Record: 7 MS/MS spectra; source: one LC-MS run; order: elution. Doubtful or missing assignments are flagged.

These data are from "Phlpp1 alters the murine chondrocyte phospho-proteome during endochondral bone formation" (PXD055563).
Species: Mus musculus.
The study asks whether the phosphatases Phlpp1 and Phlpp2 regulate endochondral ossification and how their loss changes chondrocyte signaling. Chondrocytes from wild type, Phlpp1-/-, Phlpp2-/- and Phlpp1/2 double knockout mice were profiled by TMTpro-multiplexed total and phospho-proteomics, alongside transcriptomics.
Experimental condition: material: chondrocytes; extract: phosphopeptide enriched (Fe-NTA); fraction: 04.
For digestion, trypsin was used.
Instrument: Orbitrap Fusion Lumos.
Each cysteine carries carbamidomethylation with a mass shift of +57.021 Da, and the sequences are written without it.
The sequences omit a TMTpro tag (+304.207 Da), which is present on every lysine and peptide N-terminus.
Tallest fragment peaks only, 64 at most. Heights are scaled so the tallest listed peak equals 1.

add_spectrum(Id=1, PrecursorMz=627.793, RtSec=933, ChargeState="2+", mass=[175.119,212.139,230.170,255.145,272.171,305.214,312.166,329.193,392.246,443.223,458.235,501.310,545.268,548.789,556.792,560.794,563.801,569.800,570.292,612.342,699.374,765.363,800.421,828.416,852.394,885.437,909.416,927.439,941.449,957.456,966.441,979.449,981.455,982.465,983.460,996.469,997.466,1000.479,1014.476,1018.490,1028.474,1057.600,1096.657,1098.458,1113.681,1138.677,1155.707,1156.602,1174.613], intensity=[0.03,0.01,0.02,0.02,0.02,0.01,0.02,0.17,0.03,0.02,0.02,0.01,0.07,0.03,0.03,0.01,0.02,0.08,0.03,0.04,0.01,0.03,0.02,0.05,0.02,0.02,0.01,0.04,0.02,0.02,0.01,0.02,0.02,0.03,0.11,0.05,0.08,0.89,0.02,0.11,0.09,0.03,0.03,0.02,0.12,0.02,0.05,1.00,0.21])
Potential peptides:
1. SHT(ph)SEGPR (prob. 90%)
2. S(ph)HTSEGPR (prob. 5%)
Same sequence; the site is what is uncertain.
PTMs: phosphorylation on T3 | Bonds covered: 6 of 7 | From protein: Protein NDRG1 (Ndrg1, Q62433) | Neutral mass: 1253.571 Da
Matched peaks (top candidate): 175.119 [y_1], 272.171 [y_2], 329.193 [y_3], 458.235 [y_4], 545.268 [y_5], 392.246 [b_1], 255.145 [y_2-NH3], 312.166 [y_3-NH3], 765.363 [y_7-H3PO4], 612.342 [b_3-H3PO4], 699.374 [b_4-H3PO4], 828.416 [b_5-H3PO4], 885.437 [b_6-H3PO4], 443.223 [b_6-H3PO4²⁺], 501.310 [a_2], 305.214 [intact tag]

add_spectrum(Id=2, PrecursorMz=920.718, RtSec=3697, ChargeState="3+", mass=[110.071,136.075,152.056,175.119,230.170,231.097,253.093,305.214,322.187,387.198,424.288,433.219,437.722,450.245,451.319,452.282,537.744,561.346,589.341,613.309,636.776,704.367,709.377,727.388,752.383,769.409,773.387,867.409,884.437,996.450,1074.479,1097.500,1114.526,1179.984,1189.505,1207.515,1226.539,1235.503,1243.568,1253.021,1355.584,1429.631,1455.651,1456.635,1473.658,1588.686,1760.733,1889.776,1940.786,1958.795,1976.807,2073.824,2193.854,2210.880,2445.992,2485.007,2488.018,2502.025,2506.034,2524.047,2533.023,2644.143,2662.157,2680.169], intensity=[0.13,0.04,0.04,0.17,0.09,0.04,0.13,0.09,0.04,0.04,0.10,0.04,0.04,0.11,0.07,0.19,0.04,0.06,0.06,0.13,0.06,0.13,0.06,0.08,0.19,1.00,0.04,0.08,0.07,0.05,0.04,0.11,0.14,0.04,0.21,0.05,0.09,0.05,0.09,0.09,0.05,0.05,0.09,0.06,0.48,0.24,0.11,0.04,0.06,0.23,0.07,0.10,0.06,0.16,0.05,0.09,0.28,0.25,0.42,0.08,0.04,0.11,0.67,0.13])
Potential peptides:
1. FHDS(ph)EGDDTEETEDYRQFR (prob. 99%)
PTMs: phosphorylation on S4 | Bonds covered: 14 of 18 | From protein: Bcl-2-associated transcription factor 1 (Bclaf1, Q8K019) | Neutral mass: 2759.132 Da
Matched peaks: 175.119 [y_1], 322.187 [y_2], 450.245 [y_3], 769.409 [y_5], 884.437 [y_6], 1114.526 [y_8], 1243.568 [y_9], 1473.658 [y_11], 1588.686 [y_12], 1760.733 [y_14], 1889.776 [y_15], 452.282 [b_1], 589.341 [b_2], 704.367 [b_3], 433.219 [y_3-NH3], 752.383 [y_5-NH3], 867.409 [y_6-NH3], 996.450 [y_7-NH3], 1097.500 [y_8-NH3], 1226.539 [y_9-NH3], 1355.584 [y_10-NH3], 1455.651 [y_11-H2O], 1456.635 [y_11-NH3], 1958.795 [y_16-H3PO4], 2073.824 [y_17-H3PO4], 2210.880 [y_18-H3PO4], 773.387 [b_4-H3PO4], 387.198 [b_4-H3PO4²⁺], 1074.479 [b_7-H3PO4], 537.744 [b_7-H3PO4²⁺], 1189.505 [b_8-H3PO4], 424.288 [a_1], 561.346 [a_2], 231.097 [internal TE], 253.093 [internal HD], 110.071 [imm(H)], 136.075 [imm(Y)], 305.214 [intact tag]

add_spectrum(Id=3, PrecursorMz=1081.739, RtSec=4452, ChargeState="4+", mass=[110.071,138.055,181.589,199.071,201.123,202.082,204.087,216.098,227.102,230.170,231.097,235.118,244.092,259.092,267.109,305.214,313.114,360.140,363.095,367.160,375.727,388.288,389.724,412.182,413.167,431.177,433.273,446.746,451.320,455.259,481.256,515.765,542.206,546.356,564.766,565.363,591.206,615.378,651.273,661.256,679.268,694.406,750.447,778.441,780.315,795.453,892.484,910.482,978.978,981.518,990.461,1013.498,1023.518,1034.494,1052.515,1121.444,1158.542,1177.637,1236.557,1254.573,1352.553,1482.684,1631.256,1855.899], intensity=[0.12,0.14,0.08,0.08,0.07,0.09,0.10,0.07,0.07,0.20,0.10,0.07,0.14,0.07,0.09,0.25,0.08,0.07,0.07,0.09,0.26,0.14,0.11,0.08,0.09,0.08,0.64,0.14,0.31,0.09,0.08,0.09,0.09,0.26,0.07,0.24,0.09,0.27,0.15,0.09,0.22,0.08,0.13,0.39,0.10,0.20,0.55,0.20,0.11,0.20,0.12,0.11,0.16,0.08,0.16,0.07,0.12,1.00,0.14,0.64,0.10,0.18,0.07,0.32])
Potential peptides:
1. QIS(ph)YNCSDLDQSNVTEETPEGEEHPVADTENK (prob. 99%)
PTMs: phosphorylation on S3 | Bonds covered: 14 of 31 | From protein: SERPINE1 mRNA-binding protein 1 (Serbp1, Q9CY58) | Neutral mass: 4322.927 Da
Matched peaks: 451.320 [y_1], 565.363 [y_2], 694.406 [y_3], 795.453 [y_4], 910.482 [y_5], 981.518 [y_6], 1177.637 [y_8], 1855.899 [y_14], 978.978 [y_15²⁺], 1158.542 [y_18²⁺], 433.273 [b_1], 546.356 [b_2], 990.461 [b_5], 1352.553 [b_8], 1034.494 [y_16-H2O²⁺], 615.378 [b_3-H3PO4], 778.441 [b_4-H3PO4], 892.484 [b_5-H3PO4], 1052.515 [b_6-H3PO4], 1254.573 [b_8-H3PO4], 1482.684 [b_10-H3PO4], 201.123 [internal VT], 202.082 [internal SN], 216.098 [internal QS], 227.102 [internal PE], 231.097 [internal TE], 235.118 [internal HP], 244.092 [internal DQ], 259.092 [internal EE], 267.109 [internal EH], 360.140 [internal TEE], 363.095 [internal CSD], 413.167 [internal PEGE], 431.177 [internal SDLD], 542.206 [internal PEGEE], 679.268 [internal PEGEEH], 110.071 [imm(H)], 305.214 [intact tag]

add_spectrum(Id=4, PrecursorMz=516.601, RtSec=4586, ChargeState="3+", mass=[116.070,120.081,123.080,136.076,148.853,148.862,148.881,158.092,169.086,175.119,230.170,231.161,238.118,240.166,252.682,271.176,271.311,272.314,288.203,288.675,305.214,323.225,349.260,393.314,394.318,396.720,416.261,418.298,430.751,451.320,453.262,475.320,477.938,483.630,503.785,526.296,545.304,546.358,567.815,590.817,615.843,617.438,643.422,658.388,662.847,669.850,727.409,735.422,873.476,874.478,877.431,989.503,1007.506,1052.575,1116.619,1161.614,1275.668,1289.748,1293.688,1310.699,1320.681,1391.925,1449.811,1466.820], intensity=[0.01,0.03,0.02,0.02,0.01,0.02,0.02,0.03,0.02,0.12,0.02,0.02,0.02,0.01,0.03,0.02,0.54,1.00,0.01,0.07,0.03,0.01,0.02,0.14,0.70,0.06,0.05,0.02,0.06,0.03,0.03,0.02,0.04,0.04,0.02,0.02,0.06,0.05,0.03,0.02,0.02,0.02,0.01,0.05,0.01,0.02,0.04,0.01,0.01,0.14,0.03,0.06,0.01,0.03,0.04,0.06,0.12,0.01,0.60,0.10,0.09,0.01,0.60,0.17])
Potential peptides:
1. RDFS(ph)LEQLR (prob. 90%)
PTMs: phosphorylation on S4 | Bonds covered: 7 of 8 | From protein: Membrane-associated progesterone receptor component 2 (Pgrmc2, Q80UU9) | Neutral mass: 1546.781 Da
Matched peaks: 175.119 [y_1], 288.203 [y_2], 416.261 [y_3], 545.304 [y_4], 658.388 [y_5], 231.161 [b_1²⁺], 288.675 [b_2²⁺], 158.092 [y_1-NH3], 271.176 [y_2-NH3], 727.409 [y_6-H3PO4], 874.478 [y_7-H3PO4], 989.503 [y_8-H3PO4], 396.720 [b_4-H3PO4²⁺], 453.262 [b_5-H3PO4²⁺], 120.081 [imm(F)], 305.214 [intact tag]

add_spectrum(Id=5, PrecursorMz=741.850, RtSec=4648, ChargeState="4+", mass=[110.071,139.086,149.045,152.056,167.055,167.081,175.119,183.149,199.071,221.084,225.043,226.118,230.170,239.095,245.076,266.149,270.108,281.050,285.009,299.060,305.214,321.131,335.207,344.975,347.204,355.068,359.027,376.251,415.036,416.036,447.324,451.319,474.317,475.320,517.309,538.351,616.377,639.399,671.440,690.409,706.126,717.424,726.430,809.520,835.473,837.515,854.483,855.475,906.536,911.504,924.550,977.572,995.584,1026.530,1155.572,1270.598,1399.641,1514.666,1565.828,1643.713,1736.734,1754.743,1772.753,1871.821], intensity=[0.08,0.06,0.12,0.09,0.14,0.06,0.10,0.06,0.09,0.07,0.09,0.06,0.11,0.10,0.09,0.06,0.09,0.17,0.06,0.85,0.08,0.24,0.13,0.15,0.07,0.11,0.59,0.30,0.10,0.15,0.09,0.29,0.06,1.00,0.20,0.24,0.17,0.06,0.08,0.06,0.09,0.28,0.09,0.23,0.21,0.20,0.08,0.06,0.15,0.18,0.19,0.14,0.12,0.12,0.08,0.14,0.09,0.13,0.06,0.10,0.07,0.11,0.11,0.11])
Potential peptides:
1. AVPVS(ph)PSAVEEDEDEDGHTVVATAR (prob. 85%)
2. AVPVSPS(ph)AVEEDEDEDGHTVVATAR (prob. 10%)
Same sequence; the site is what is uncertain.
PTMs: phosphorylation on S5 | Bonds covered: 18 of 24 | From protein: Tight junction protein 1 (Tjp1, P39447) | Neutral mass: 2963.371 Da
Matched peaks (top candidate): 175.119 [y_1], 347.204 [y_3], 517.309 [y_5], 616.377 [y_6], 717.424 [y_7], 854.483 [y_8], 911.504 [y_9], 1026.530 [y_10], 1155.572 [y_11], 1270.598 [y_12], 1399.641 [y_13], 1514.666 [y_14], 1643.713 [y_15], 1772.753 [y_16], 1871.821 [y_17], 376.251 [b_1], 475.320 [b_2], 671.440 [b_4], 1754.743 [y_16-H2O], 837.515 [b_6-H3PO4], 924.550 [b_7-H3PO4], 995.584 [b_8-H3PO4], 447.324 [a_2], 245.076 [internal ED], 110.071 [imm(H)], 305.214 [intact tag]

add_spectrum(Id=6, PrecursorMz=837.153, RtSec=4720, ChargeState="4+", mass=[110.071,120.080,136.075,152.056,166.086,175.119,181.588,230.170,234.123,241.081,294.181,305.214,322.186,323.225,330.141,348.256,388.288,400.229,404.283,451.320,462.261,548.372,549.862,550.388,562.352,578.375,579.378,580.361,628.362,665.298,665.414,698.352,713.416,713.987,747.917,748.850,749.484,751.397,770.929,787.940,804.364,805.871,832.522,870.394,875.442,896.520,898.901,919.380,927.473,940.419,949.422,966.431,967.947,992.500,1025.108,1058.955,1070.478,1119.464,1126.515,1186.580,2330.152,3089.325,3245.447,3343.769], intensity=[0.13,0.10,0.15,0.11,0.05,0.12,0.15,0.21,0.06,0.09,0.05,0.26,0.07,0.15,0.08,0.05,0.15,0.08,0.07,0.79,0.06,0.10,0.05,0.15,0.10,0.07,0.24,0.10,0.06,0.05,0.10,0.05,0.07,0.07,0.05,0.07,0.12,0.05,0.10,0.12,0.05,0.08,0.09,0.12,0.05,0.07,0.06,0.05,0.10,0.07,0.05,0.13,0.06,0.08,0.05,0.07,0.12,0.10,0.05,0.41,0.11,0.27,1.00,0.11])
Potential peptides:
1. LNES(ph)DEQHQENEGTNQLVM(ox)GIQK (prob. 90%)
PTMs: phosphorylation on S4 and oxidation on M19 | Bonds covered: 6 of 22 | From protein: Transcription initiation factor TFIID subunit 7 (Taf7, Q9R1C0) | Neutral mass: 3344.583 Da
Matched peaks: 451.320 [y_1], 579.378 [y_2], 749.484 [y_4], 896.520 [y_5], 919.380 [b_12²⁺], 1119.464 [b_16²⁺], 562.352 [y_2-NH3], 832.522 [y_5-CH4SO], 748.850 [b_10-H3PO4²⁺], 805.871 [b_11-H3PO4²⁺], 870.394 [b_12-H3PO4²⁺], 898.901 [b_13-H3PO4²⁺], 949.422 [b_14-H3PO4²⁺], 1070.478 [b_16-H3PO4²⁺], 110.071 [imm(H)], 305.214 [intact tag]

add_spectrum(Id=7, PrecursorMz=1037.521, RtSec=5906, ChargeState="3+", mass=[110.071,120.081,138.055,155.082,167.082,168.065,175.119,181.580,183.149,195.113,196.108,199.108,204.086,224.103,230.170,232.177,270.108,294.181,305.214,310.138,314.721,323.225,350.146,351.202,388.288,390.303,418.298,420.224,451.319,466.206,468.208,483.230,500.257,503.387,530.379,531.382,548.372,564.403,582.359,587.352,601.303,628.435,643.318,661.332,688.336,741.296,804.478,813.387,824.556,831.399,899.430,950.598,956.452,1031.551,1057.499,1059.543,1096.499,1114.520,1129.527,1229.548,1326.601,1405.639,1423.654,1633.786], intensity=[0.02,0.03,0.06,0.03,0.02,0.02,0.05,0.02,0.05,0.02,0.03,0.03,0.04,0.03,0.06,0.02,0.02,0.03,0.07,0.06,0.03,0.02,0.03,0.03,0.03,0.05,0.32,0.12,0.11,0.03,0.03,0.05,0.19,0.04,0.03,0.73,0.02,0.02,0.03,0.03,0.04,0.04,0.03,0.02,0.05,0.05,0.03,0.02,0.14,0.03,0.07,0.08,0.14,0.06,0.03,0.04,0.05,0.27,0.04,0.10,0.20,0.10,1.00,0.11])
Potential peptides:
1. LIPPVGS(ph)PGSSTPLPPDGTGPNSTPNNR (prob. 80%)
2. LIPPVGSPGSST(ph)PLPPDGTGPNSTPNNR (prob. 10%)
3. LIPPVGSPGS(ph)STPLPPDGTGPNSTPNNR (prob. 5%)
Same sequence; the site is what is uncertain.
From protein: B-cell CLL/lymphoma 9 protein (Bcl9, Q9D219) | Neutral mass: 3109.541 Da
Matched peaks (top candidate): 175.119 [y_1], 500.257 [y_4], 601.303 [y_5], 688.336 [y_6], 899.430 [y_8], 956.452 [y_9], 1057.499 [y_10], 1114.520 [y_11], 1229.548 [y_12], 1326.601 [y_13], 1423.654 [y_14], 1633.786 [y_16], 418.298 [b_1], 531.382 [b_2], 628.435 [b_3], 824.556 [b_5], 483.230 [y_4-NH3], 1405.639 [y_14-H2O], 950.598 [b_7-H3PO4], 390.303 [a_1], 503.387 [a_2], 155.082 [internal PG], 195.113 [internal PP], 199.108 [internal TP], 270.108 [internal PDG], 294.181 [internal PPV], 310.138 [internal PPD], 351.202 [internal PPVG], 468.208 [internal PPDGT], 305.214 [intact tag]